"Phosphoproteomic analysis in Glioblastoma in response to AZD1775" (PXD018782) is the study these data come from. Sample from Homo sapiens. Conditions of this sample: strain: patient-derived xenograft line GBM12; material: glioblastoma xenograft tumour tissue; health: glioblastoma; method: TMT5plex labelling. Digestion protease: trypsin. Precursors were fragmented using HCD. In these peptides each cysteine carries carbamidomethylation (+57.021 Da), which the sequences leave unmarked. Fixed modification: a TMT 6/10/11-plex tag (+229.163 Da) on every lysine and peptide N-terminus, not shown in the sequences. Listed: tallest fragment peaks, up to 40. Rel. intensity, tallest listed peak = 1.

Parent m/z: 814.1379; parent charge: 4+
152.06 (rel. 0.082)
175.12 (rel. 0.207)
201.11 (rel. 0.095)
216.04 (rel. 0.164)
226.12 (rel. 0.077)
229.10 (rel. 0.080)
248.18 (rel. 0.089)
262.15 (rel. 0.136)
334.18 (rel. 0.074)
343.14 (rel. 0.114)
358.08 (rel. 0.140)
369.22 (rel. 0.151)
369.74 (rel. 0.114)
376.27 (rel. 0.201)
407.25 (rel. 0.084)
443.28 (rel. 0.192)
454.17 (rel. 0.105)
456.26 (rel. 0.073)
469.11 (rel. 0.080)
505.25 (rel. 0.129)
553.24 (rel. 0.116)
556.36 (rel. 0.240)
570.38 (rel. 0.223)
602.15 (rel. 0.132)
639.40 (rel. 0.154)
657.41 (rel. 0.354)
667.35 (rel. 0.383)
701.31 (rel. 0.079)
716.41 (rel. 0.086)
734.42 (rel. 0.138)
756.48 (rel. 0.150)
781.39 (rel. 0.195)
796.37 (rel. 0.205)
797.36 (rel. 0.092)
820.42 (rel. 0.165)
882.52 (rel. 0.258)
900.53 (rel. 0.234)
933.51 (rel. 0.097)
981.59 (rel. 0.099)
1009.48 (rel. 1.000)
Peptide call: NVLTVGSVSSEELDENY[Phospho]VPMNPNSPPR (fair, 65%); or NVLTVGSVSS[Phospho]EELDENYVPMNPNSPPR (speculative, 10%); or NVLTVGSVS[Phospho]SEELDENYVPMNPNSPPR (speculative, 10%)
Organism: Homo sapiens
Peak annotations (first sequence):
152.06 (rel. 0.082) ?
175.12 (rel. 0.207) y1+
201.11 (rel. 0.095) int PM-CO
216.04 (rel. 0.164) imm. Y(ph)
226.12 (rel. 0.077) ?
229.10 (rel. 0.080) int PM
248.18 (rel. 0.089) ?
262.15 (rel. 0.136) ?
334.18 (rel. 0.074) y6++
343.14 (rel. 0.114) int PMN
358.08 (rel. 0.140) int NY[Phospho]
369.22 (rel. 0.151) y3+
369.74 (rel. 0.114) ?
376.27 (rel. 0.201) ?
407.25 (rel. 0.084) ?
443.28 (rel. 0.192) b2+
454.17 (rel. 0.105) ?
456.26 (rel. 0.073) y4+
469.11 (rel. 0.080) ?
505.25 (rel. 0.129) y9++
553.24 (rel. 0.116) ?
556.36 (rel. 0.240) b3+
570.38 (rel. 0.223) ?
602.15 (rel. 0.132) int DENY[Phospho]
639.40 (rel. 0.154) b4-H2O+
657.41 (rel. 0.354) b4+
667.35 (rel. 0.383) y6+
701.31 (rel. 0.079) ?
716.41 (rel. 0.086) ?
734.42 (rel. 0.138) ?
756.48 (rel. 0.150) b5+
781.39 (rel. 0.195) y7+
796.37 (rel. 0.205) ?
797.36 (rel. 0.092) ?
820.42 (rel. 0.165) ?
882.52 (rel. 0.258) b7-H2O+
900.53 (rel. 0.234) b7+
933.51 (rel. 0.097) ?
981.59 (rel. 0.099) b8-H2O+
1009.48 (rel. 1.000) y9+